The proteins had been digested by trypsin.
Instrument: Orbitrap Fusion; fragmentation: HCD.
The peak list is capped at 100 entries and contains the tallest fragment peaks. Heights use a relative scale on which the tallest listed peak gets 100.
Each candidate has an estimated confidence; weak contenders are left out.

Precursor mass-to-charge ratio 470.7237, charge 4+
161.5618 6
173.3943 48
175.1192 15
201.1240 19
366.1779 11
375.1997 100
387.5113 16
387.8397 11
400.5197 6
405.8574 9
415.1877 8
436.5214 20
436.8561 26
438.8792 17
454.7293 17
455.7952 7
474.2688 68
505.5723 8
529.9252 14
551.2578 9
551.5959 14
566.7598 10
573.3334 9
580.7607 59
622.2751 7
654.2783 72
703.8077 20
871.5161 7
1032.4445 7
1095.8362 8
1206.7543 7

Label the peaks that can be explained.
m/z 175.1192: y1 +R
m/z 375.1997: y3 +AE
m/z 474.2688: y4 +V
m/z 573.3334: y5 +V
m/z 505.5723: y12^3+
m/z 551.2578: y13^3+ +H
m/z 366.1779: b3 +DIH
m/z 1032.4445: b8
m/z 580.7607: b9^2+ +Q
m/z 387.5113: b9^3+
m/z 654.2783: b10^2+ +M(+15.99)
m/z 436.5214: b10^3+
m/z 703.8077: b11^2+ +V
m/z 201.1240: a2
m/z 436.8561: b10^3+ M+1
m/z 551.5959: y13^3+ M+1

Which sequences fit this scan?
DIHHEDREQM(+15.99)VVAER, 99%

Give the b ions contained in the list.
b3, b8, b9, b10 and b11.

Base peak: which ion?
Ion y3 is the peak at m/z 375.1997: the last 3 residues (AER), charge 1+.

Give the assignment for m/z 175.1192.
The ion observed at m/z 175.1192 is y1. It represents the last residue (R), charge 1+.